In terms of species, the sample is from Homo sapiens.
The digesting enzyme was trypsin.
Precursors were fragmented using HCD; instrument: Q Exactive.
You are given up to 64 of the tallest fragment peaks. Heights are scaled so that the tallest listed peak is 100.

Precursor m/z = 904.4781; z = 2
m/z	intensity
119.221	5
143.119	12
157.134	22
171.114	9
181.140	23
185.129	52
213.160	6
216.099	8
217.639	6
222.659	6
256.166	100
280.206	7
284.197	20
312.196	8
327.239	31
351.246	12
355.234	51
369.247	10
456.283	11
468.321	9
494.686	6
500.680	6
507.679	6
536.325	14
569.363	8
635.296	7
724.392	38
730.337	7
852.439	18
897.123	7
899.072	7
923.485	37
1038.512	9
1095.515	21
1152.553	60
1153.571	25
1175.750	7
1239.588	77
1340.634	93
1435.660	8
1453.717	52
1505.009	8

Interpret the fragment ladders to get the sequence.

The uncharged mass of the precursor at m/z 904.4781 (2+) is 1806.942 Da.

y series read C-terminus first; origin at water plus a proton (19.018):
y1 181.140: +162.122 = R(+6.02)
y2 280.206: +99.066 = V
y3 351.246: +71.040 = A
y5 536.325: +185.079 = possibly A + N, or G + Q (order not shown)
y7 724.392: +188.067 = possibly G + M, or S + T (order not shown)
y8 852.439: +128.047 = Q
y9 923.485: +71.046 = A
y10 1038.512: +115.027 = D
y? 1152.553: +114.041 = maybe N, or G + G
y? 1239.588: +87.035 = S
y? 1340.634: +101.046 = T
y? 1453.717: +113.083 = L/I
Between the last y ion and the whole peptide (MH+): 354.23 = a gap (residues unknown)

b-ion ladder, read starting at the N-terminus, from a single proton (1.007):
b2 185.129: +184.122 = possibly A + L/I (order not shown)
b3 256.166: +71.037 = A
b4 355.234: +99.068 = V
b5 468.321: +113.087 = L/I
b6 569.363: +101.042 = T

That gives <184.122>AVLTS<114.041>DAQ<188.067><185.079>AVR[Label:13C(6)]; these steps do not settle the rest. L is written for L/I.

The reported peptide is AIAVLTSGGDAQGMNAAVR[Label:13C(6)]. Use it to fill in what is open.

184.122: AI, 184.121 by calculation
114.041: GG, 114.043 by calculation
188.067: GM, 188.062 by calculation
185.079: NA, 185.080 by calculation
Whole peptide: calculated 1806.935 Da, measured 1806.942.

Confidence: 99%
Peak identities:
* 181.140 = y1
* 280.206 = y2
* 351.246 = y3
* 536.325 = y5
* 724.392 = y7
* 852.439 = y8
* 923.485 = y9
* 1038.512 = y10
* 1152.553 = y12
* 1239.588 = y13
* 1340.634 = y14
* 1453.717 = y15
* 185.129 = b2
* 256.166 = b3
* 355.234 = b4
* 468.321 = b5
* 569.363 = b6
* 157.134 = a2
* 327.239 = a4
* 143.119 = internal-AV-CO
* 171.114 = internal-AV
* 213.160 = internal-VL
* 284.197 = internal-IAV